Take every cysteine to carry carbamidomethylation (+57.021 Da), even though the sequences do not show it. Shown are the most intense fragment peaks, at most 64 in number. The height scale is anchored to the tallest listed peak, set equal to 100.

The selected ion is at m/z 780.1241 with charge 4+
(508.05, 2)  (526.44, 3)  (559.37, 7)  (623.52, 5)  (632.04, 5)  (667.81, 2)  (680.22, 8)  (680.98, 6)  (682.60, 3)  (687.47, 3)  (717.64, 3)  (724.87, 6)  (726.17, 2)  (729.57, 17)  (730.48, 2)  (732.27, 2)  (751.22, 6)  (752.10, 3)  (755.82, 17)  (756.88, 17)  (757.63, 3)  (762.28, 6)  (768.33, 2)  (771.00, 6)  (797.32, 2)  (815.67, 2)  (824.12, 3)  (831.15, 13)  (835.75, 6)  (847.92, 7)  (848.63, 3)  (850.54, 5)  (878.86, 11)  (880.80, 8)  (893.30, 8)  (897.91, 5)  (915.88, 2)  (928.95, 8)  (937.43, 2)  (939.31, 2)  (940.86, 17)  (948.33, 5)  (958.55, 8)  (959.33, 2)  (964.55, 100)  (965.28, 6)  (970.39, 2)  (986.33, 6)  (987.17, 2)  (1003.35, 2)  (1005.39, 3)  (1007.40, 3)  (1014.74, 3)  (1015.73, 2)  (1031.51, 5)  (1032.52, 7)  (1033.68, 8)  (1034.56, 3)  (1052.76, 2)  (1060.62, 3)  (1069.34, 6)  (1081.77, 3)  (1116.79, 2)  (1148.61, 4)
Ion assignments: y5 at 559.37, y6 at 687.47, y14(2+) at 729.57, y18(2+) at 928.95, y24(3+) at 878.86, y26(3+) at 940.86, y27(3+) at 964.55, b8 at 850.54, b15(2+) at 831.15, b16(2+) at 880.80
Top hit: VKAGEYSDCHDADLVVICAGAAQKPGETR
Conf.: 99%
Modified residues: only the fixed ones; Elemental formula: C130H209N39O46S2; Calculated monoisotopic mass: 3116.4655 Da; Explained intensity: 44%; Cleavages seen: 9 of 28; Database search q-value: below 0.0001; Protein's organism: Staphylococcus aureus; Observed mass: 3116.467 Da; Residues whose order the peaks leave open: V1-K2, G4-E5, Y6-D8, C9-D11, A12-V15, I17-Q23, P25-R29

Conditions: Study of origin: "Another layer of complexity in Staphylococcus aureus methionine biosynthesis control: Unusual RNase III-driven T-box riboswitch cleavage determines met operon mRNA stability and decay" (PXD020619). The sample material stems from Staphylococcus aureus subsp. aureus str. Newman. Proteolysis: trypsin. Fragmentation by CID. Fragments were measured at unit resolution, so match them within 0.5 m/z.